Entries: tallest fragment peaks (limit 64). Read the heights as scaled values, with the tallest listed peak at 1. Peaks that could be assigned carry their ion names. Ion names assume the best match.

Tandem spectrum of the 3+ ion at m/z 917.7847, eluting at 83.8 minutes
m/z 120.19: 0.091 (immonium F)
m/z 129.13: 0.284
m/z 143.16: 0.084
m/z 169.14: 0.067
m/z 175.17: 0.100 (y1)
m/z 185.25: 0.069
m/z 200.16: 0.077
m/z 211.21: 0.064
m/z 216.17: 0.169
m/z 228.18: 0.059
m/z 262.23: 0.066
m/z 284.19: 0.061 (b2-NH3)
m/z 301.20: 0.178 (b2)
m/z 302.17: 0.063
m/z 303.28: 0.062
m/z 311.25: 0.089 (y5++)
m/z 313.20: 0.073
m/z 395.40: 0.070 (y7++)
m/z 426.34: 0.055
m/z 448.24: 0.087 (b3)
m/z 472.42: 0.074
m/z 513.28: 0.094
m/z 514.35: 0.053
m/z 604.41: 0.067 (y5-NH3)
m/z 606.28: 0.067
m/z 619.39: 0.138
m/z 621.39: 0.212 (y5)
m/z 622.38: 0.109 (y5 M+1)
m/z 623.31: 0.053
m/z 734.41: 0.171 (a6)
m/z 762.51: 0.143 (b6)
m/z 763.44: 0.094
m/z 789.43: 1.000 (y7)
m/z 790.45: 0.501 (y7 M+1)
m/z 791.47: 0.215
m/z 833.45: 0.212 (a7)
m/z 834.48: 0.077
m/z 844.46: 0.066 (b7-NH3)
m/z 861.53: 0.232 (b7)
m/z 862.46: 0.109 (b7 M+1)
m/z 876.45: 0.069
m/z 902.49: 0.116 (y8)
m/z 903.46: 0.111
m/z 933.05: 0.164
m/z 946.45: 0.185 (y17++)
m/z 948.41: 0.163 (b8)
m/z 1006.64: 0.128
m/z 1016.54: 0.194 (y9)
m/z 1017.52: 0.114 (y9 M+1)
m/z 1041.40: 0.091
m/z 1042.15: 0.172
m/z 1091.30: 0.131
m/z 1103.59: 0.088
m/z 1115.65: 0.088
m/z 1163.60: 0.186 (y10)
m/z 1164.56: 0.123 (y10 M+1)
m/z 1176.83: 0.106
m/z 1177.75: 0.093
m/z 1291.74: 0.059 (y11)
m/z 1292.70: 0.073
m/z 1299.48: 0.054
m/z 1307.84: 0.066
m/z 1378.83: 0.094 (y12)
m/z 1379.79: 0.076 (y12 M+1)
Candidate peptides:
  YHFSNLVSPTNLSQFNLPAPSMMR, 99%
Calculated mass: 2750.3309 Da | Mass error: +0.5 ppm | Cleavages seen: 13 of 23 | Source protein: Neuron navigator 3 (Nav3, Q80TN7) | Protein positions: 1478-1501 | Taxon: Mus musculus

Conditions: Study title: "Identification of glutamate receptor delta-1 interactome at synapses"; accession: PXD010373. Sample origin: Mus musculus. Sample conditions: strain: Swiss; material: brain synaptic membrane fraction; time: postnatal day 15; extract: immunoprecipitation, on-bead tryptic digest. Enzyme: trypsin. Instrument used: Orbitrap Fusion Lumos. Fragmentation used: HCD. Fragment masses are of low resolution, good to about 0.5 m/z.